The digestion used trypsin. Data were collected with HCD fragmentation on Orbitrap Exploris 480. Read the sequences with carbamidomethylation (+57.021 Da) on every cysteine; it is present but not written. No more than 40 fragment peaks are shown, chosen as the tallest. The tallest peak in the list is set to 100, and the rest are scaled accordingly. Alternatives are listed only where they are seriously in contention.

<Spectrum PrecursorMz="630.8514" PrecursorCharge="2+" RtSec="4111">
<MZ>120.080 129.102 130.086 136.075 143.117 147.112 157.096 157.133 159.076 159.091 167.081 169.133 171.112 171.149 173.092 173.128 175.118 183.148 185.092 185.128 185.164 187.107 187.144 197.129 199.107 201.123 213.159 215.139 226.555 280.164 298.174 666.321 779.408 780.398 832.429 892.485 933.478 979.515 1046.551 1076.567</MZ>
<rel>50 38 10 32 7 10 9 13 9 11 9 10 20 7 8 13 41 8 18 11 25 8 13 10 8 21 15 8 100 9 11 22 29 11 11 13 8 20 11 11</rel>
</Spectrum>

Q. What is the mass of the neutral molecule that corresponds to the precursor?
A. 1259.688 Da, i.e. (m/z − 1.00728) × 2.

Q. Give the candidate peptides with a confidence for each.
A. IAPSLLSADFAR (99%)

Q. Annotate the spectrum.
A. 120.08 immonium F | 157.13 a2 | 175.12 y1 | 185.13 b2 | 280.16 int PSL-H2O | 298.17 int PSL | 666.32 y6 | 779.41 y7 | 892.49 y8 | 979.52 y9 | 1076.57 y10

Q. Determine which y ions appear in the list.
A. y1, y6, y7, y8, y9 and y10.

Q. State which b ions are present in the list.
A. b2.

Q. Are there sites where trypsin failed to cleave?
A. None.

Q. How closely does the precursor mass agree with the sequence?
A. The m/z calculates to 630.8510, so the error is +0.7 ppm.